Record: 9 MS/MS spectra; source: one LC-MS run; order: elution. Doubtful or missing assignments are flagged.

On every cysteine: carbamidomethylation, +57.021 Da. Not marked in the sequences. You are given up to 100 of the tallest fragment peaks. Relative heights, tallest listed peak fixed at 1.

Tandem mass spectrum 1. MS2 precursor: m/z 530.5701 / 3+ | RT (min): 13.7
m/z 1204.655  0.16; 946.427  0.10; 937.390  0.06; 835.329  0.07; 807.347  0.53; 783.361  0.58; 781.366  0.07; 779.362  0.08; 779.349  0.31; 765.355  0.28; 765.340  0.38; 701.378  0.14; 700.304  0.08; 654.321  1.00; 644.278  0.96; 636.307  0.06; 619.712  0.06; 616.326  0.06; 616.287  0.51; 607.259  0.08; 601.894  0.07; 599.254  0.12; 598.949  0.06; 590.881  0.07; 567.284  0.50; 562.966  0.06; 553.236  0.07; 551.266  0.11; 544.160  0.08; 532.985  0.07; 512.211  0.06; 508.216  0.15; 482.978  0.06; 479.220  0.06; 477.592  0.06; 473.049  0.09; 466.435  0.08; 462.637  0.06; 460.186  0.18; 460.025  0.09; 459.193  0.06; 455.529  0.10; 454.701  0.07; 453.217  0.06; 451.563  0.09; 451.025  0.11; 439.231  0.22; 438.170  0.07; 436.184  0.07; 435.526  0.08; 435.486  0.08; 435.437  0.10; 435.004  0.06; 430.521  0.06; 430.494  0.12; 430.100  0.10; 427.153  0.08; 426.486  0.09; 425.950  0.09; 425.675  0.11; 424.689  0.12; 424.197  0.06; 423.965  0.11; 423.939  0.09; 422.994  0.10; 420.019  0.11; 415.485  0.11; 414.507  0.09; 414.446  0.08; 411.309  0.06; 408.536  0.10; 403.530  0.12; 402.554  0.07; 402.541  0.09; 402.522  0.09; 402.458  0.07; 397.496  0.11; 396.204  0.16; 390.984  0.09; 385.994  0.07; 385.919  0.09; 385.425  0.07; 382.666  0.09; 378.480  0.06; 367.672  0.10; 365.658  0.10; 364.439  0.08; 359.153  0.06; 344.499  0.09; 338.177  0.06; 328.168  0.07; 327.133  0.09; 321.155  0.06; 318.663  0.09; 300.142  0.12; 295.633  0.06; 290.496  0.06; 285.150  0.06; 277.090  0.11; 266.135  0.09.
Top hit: TAHNGYYESQTYR (prob. 0.99)
Peak annotations:
654.321	y5+
644.278	b6+
783.361	y6+
807.347	b7+
616.287	a6+
567.284	y4+
779.349	a7+
765.355	y6-H2O+
439.231	y3+
460.186	b8-NH3++
946.427	y7+
318.663	y5-H2O++
700.304	y11-H2O++
338.177	y2+
321.155	y2-NH3+
424.197	b4+
512.211	b9++
636.307	y5-H2O+

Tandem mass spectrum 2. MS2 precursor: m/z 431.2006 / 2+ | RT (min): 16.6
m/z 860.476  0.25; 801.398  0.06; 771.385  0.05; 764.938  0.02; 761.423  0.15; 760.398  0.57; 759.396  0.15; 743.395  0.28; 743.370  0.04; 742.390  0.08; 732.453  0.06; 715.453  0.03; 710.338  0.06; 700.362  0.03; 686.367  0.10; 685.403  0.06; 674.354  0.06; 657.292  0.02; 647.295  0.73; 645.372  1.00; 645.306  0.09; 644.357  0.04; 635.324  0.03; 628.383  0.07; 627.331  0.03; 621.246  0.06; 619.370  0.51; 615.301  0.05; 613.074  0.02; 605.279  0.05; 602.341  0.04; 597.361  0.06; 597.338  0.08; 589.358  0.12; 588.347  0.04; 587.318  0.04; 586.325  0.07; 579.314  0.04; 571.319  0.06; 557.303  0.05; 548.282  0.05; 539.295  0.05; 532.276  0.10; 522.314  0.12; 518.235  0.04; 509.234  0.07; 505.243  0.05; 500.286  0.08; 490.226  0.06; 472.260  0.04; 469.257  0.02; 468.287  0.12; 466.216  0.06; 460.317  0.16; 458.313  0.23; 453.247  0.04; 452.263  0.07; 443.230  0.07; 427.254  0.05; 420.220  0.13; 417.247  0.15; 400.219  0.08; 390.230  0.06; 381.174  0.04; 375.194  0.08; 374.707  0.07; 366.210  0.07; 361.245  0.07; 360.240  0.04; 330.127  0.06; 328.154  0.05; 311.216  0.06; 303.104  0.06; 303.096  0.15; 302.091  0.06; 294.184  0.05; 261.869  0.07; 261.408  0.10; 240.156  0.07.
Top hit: DVDDLER (prob. 0.85)
Peak annotations:
647.295	y5+
417.247	y3+
532.276	y4+
400.219	y3-NH3+
330.127	b3+

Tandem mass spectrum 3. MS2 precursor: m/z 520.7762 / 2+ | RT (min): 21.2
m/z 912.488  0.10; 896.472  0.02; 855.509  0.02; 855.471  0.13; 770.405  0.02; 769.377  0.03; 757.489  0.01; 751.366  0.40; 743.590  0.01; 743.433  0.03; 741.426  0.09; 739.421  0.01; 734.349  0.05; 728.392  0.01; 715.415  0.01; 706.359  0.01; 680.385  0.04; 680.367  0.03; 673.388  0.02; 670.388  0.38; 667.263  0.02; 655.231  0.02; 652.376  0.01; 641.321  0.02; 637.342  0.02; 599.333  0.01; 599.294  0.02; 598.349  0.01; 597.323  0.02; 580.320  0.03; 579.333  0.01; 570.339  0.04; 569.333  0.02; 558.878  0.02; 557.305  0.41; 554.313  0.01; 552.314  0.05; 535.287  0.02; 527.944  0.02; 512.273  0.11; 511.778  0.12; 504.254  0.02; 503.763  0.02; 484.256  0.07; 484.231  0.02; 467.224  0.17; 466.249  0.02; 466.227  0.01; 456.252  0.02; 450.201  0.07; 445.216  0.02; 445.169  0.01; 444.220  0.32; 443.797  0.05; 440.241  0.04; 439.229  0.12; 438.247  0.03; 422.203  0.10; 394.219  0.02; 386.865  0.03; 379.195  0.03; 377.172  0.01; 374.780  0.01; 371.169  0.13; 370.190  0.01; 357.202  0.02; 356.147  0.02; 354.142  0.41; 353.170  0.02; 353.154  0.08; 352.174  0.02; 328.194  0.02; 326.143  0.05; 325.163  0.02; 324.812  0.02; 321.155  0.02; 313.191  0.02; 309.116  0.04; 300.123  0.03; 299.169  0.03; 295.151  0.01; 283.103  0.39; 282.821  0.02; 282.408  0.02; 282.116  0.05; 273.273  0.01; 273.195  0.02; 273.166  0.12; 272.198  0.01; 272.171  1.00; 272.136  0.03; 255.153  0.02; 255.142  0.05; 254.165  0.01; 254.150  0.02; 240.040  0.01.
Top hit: QGNALIGDPR (prob. 0.99)
Peak annotations:
272.171	y2+
557.305	y5+
354.142	b4-NH3+
751.366	b8-H2O+
283.103	b3-NH3+
670.388	y6+
444.220	y4+
467.224	b5-NH3+
371.169	b4+
855.471	y8+
511.778	precursor-H2O++
512.273	precursor-NH3++
912.488	y9+
741.426	y7+
353.154	b4-H2O+
484.256	b5+
255.142	y2-NH3+
282.116	b3-H2O+
299.169	internal-NAL
272.136	a3+
580.320	b6-NH3+
769.377	b8+
466.249	b5-H2O+
637.342	b7-NH3+
652.376	y6-H2O+
579.333	b6-H2O+

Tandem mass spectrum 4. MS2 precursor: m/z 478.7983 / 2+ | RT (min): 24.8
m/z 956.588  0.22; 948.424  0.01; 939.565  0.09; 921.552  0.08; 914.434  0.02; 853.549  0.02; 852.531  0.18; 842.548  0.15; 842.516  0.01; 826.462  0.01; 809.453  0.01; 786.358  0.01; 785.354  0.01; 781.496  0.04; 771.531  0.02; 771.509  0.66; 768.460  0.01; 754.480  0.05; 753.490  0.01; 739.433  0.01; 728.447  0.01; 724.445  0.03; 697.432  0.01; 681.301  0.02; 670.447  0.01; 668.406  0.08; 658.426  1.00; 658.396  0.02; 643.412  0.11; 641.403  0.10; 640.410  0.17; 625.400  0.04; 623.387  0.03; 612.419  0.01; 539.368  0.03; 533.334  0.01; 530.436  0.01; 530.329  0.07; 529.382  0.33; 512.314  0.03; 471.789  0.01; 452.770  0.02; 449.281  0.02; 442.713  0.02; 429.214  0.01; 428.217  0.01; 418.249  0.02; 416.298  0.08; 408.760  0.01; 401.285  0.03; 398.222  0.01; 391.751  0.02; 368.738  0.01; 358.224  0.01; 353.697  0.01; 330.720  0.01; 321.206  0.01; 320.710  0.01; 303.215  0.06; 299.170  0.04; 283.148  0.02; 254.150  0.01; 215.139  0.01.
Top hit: NAIELLRK (prob. 0.99)
Peak annotations:
658.426	y5+
771.509	y6+
529.382	y4+
956.588	precursor+
640.410	y5-H2O+
842.548	y7+
641.403	y5-NH3+
416.298	y3+
303.215	y2+
754.480	y6-NH3+
299.170	b3+
428.217	b4+
320.710	y5-H2O++
321.206	y5-NH3++

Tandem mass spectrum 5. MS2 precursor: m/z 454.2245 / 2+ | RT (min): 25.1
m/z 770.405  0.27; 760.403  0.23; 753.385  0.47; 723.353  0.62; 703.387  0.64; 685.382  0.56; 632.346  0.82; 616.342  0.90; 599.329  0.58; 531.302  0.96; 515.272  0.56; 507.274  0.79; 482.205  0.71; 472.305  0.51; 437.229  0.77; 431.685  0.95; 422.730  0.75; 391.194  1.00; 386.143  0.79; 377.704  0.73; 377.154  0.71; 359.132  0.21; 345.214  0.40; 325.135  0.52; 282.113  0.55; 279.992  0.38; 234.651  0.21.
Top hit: M[+15.9949]GATWLGR (prob. 0.99)
Peak annotations:
531.302	y4+
632.346	y5+
377.154	b4+
703.387	y6+
685.382	y6-H2O+
760.403	y7+
359.132	b4-H2O+

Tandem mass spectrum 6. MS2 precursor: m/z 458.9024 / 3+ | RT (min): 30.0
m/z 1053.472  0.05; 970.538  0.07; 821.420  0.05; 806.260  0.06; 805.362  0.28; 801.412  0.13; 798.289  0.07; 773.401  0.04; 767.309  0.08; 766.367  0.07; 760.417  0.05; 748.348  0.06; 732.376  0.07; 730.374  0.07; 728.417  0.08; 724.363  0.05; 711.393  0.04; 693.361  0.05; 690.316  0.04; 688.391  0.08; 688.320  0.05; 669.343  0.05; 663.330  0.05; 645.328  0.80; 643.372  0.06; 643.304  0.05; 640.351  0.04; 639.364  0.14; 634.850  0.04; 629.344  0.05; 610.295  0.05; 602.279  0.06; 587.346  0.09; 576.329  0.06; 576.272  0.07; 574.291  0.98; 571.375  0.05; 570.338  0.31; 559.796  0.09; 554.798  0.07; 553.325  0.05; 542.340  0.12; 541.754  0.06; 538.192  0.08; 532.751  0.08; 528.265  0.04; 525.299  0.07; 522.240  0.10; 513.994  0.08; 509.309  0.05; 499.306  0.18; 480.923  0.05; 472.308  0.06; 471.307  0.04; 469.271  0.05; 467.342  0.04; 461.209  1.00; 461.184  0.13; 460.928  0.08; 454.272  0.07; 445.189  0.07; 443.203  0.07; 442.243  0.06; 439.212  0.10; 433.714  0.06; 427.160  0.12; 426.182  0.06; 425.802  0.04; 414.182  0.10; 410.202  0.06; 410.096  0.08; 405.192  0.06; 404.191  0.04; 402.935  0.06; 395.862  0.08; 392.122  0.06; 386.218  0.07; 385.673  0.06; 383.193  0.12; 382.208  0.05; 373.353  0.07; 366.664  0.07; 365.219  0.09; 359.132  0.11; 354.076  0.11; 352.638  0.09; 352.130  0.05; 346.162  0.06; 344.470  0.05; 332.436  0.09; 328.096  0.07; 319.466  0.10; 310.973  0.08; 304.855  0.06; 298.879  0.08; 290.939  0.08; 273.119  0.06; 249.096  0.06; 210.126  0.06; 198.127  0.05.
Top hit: KAWLACAIGNDR (prob. 0.99)
Peak annotations:
461.209	y4+
574.291	y5+
645.328	y6+
570.338	b5+
805.362	y7+
499.306	b4+
801.412	b7+
542.340	a5+
730.374	b6+
386.218	b3+
443.203	y4-H2O+
442.243	internal-AWLA
273.119	y2-NH3+
404.191	y3+
471.307	a4+

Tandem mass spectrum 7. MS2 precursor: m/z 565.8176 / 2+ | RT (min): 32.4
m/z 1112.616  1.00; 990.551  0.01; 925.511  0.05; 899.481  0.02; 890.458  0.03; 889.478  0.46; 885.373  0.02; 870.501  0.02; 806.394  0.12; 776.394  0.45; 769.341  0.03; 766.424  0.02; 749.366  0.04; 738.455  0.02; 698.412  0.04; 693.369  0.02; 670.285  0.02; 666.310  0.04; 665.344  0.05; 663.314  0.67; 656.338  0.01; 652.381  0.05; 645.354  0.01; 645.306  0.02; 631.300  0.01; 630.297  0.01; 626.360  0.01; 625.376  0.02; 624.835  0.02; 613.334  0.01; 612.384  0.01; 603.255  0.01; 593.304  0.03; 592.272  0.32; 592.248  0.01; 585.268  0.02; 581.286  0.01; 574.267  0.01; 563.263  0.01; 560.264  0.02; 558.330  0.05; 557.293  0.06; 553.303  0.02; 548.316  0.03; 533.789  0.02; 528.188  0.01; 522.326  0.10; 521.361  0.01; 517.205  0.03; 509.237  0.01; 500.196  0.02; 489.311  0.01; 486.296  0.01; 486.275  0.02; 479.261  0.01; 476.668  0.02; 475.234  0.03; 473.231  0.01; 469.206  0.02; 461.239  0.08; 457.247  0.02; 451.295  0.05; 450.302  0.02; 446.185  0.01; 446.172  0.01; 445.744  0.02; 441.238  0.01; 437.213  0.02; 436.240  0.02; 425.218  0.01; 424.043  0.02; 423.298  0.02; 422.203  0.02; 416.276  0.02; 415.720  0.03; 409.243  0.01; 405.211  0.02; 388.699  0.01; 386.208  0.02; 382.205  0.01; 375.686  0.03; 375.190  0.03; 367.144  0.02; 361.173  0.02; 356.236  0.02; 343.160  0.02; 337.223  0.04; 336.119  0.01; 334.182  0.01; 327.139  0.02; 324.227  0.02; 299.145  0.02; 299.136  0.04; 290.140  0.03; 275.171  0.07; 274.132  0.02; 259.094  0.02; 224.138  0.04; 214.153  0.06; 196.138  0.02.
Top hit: QIIIAMGEGAK (prob. 0.99)
Peak annotations:
663.314	y7+
889.478	y9+
776.394	y8+
592.272	y6+
522.326	b5-NH3+
461.239	y5+
275.171	y3+
557.293	precursor-NH3++
214.153	a2+
652.381	b6-H2O+
451.295	b4-NH3+
224.138	b2-H2O+
337.223	b3-H2O+
386.208	y4-H2O+
436.240	y9-H2O++
645.306	y7-H2O+
450.302	b4-H2O+
388.699	y8++
574.267	y6-H2O+

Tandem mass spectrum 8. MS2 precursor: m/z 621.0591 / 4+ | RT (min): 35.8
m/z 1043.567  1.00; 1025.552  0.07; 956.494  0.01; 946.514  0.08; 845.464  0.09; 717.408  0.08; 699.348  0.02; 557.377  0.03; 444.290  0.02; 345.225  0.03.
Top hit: IDYRPVHSYTMSDDIAYIPPK (prob. 0.60)
Peak annotations: none

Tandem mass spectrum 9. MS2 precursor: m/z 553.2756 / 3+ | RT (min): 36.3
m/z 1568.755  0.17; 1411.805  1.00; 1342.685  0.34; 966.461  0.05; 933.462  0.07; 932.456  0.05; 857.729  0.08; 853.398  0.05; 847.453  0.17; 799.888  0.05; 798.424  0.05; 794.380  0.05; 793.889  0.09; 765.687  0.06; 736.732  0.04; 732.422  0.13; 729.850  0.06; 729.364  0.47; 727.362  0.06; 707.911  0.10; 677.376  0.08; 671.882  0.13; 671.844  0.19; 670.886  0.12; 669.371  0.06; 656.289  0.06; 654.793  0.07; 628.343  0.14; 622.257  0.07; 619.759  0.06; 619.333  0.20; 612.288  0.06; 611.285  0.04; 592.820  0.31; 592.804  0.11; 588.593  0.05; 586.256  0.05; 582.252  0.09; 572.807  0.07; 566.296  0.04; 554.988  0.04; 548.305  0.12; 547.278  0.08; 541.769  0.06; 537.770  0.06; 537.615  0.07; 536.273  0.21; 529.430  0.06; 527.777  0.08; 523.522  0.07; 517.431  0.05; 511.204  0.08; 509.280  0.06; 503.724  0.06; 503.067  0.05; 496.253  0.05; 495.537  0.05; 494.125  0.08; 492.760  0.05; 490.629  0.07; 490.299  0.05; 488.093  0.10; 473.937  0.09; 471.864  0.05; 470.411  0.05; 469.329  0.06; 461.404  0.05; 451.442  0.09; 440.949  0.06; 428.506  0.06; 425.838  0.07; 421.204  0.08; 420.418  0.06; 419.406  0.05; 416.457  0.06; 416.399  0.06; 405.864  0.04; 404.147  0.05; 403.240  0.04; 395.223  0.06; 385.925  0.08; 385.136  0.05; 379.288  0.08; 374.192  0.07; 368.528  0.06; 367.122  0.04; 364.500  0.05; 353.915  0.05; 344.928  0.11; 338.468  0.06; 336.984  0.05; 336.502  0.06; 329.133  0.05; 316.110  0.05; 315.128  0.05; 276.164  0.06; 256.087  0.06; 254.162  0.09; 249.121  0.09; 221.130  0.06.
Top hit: AEDSALSHDLETLTR (prob. 0.99)
Peak annotations:
729.364	y13++
1342.685	y12+
592.820	y10++
536.273	y9++
619.333	y5+
671.844	y12++
847.453	y7+
1568.755	y14-H2O+
628.343	y11++
732.422	y6+
793.889	y14++
547.278	precursor-H2O+++
276.164	y2+
656.289	b7-H2O+
316.110	b3+
385.136	b4-H2O+
490.299	y4+
492.760	y8++

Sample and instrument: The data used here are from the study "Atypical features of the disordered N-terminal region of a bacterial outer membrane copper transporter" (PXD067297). The material is from Caulobacter vibrioides NA1000. Peptides were generated by digestion with trypsin. Spectra were acquired on timsTOF Pro.